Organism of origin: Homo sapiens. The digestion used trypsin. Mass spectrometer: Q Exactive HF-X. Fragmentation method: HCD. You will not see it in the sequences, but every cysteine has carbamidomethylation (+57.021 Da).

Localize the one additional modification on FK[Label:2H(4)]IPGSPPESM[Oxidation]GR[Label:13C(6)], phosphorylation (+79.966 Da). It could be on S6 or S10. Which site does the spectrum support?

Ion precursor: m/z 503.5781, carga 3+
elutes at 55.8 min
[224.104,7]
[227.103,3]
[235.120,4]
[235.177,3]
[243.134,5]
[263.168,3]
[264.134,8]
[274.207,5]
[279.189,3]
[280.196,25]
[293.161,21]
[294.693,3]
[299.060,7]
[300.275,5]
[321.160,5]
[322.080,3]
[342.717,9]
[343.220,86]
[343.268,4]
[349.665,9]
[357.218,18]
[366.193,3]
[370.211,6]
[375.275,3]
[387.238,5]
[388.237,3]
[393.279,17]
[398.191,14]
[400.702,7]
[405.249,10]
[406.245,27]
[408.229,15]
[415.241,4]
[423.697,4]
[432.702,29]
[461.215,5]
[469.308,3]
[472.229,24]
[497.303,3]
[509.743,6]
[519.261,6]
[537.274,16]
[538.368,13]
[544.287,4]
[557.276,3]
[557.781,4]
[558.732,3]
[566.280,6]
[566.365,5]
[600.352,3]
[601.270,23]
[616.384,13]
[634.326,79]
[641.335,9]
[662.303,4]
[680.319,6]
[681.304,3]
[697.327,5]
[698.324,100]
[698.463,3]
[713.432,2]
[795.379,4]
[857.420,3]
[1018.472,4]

Answer: S6 (FK[Label:2H(4)]IPGS[Phospho]PPESM[Oxidation]GR[Label:13C(6)]). The site that agrees with y4 at 472.229, y5 at 601.270 and y6 at 698.324 is S6 and not S10.

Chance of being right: 99%
Peak identities: 227.103 -> internal PE, 263.168 -> b2-NH3, 280.196 -> b2, 322.080 -> internal PGS[Phospho], 349.665 -> y6++, 357.218 -> b7-H3PO4++, 366.193 -> y7-CH4SO++, 393.279 -> b3, 398.191 -> y7++, 408.229 -> y4-CH4SO, 432.702 -> y8-H3PO4++, 461.215 -> y9-H3PO4++, 472.229 -> y4, 509.743 -> y10-H3PO4++, 537.274 -> y5-CH4SO, 558.732 -> y10++, 566.280 -> y11-H3PO4++, 601.270 -> y5, 634.326 -> y6-CH4SO, 680.319 -> y6-H2O, 681.304 -> y6-NH3, 697.327 -> b6-NH3, 698.324 -> y6, 713.432 -> b7-H3PO4, 795.379 -> y7, 1018.472 -> y10-H3PO4